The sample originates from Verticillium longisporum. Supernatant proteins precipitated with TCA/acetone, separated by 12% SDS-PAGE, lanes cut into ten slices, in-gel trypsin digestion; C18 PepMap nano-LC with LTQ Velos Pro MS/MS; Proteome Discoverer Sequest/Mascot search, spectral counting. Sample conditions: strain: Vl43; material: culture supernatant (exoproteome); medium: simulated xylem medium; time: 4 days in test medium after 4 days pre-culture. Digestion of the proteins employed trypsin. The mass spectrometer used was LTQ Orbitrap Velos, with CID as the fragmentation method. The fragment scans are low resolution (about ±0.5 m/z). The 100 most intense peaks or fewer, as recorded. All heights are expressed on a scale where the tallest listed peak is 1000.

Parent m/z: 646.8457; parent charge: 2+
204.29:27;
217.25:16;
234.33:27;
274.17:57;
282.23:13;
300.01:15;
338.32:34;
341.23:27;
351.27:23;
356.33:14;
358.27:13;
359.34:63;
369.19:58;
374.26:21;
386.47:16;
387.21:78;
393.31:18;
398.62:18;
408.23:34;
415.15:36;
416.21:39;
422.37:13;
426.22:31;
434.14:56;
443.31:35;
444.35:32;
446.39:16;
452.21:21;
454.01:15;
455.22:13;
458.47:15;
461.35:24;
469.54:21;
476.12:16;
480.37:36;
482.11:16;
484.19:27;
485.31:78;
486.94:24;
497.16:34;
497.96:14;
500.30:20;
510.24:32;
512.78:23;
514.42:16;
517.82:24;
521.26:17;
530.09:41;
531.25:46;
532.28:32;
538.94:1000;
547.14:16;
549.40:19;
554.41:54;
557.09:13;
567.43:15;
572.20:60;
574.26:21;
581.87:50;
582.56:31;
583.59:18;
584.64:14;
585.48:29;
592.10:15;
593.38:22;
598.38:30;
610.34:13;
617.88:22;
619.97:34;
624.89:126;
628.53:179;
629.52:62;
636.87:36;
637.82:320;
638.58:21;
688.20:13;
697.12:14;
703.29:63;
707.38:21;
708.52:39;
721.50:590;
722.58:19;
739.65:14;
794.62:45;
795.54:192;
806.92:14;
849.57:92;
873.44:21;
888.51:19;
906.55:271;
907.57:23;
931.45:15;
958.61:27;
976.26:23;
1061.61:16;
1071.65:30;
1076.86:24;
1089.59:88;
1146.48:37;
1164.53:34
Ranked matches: {"TDGLGKPYSGIGK": 0.99}
Mods: none
Molecular formula: C57H93N15O19
Calculated mass: 1291.6772 Da
Share of listed intensity explained: 53%
Backbone bonds with an ion: 8 of 12
Neutral mass: 1291.677 Da
Residues the ladder does not order: T1-D2, P7-Y8, G10-I11, G12-K13
Interpreted peaks:
204.29  y2
274.17  b3
369.19  b4-H2O
374.26  y4
387.21  b4
416.21  a5
426.22  b5-H2O
443.31  y5-H2O
461.35  y5
538.94  y11(2+)
554.41  b6-H2O
637.82  parent-H2O(2+)
721.50  y7
722.58  y7 isotope
849.57  y8
906.55  y9
907.57  y9 isotope
1071.65  b11-H2O
1089.59  b11